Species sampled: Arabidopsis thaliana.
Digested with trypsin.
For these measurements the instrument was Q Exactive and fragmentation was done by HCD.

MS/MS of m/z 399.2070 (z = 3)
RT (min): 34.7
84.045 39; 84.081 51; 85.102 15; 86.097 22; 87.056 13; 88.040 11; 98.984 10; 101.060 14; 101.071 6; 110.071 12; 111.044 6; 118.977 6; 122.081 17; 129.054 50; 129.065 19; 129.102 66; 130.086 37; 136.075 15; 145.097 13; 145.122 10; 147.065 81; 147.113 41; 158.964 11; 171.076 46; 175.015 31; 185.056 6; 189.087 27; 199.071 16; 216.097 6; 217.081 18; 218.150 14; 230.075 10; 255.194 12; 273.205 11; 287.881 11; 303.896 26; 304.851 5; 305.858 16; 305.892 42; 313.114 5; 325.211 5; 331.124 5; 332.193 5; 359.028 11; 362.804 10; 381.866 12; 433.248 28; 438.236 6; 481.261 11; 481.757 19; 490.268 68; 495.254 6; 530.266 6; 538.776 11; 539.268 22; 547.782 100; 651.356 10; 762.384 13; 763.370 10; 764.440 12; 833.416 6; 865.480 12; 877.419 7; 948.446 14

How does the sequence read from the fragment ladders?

With m/z 399.2070 and charge 3+, the precursor has a neutral mass of 1194.599 Da.

From a start of water plus a proton (19.018), the y ions read from the C-terminal end:
y1 147.113: +128.095 = K
y2 218.150: +71.037 = A
y3 332.193: +114.043 = N
y4 495.254: +163.061 = Y
y5 651.356: +156.102 = R
y6 764.440: +113.084 = L/I
y7 865.480: +101.040 = T
The gap from the last y ion to the whole peptide (MH+) is 330.13, which corresponds to a gap that this step does not resolve

Start at 1.007 (a proton) and follow the b series from the N-terminus:
b2 217.081: +216.074 = possibly C + L/I, or D + T, or E + S (order not shown)
b3 331.124: +114.043 = N

So far the sequence reads {216.074}NTLRYNAK, with masses in place of the unread parts. Leu and Ile weigh the same, so both are written L.

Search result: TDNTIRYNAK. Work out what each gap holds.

Gap 216.074 -> TD (216.075)
Whole peptide: calculated 1194.599 Da, measured 1194.599.

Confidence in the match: 99%
Interpreted peaks: 147.113: y1 | 218.150: y2 | 332.193: y3 | 495.254: y4 | 651.356: y5 | 764.440: y6 | 865.480: y7 | 433.248: y7²⁺ | 490.268: y8²⁺ | 547.782: y9²⁺ | 217.081: b2 | 331.124: b3 | 129.102: y1-H2O | 130.086: y1-NH3 | 481.261: y8-H2O²⁺ | 481.757: y8-NH3²⁺ | 538.776: y9-H2O²⁺ | 539.268: y9-NH3²⁺ | 199.071: b2-H2O | 313.114: b3-H2O | 189.087: a2 | 84.081: immonium K-NH3 | 86.097: immonium L/I | 87.056: immonium N | 88.040: immonium D | 136.075: immonium Y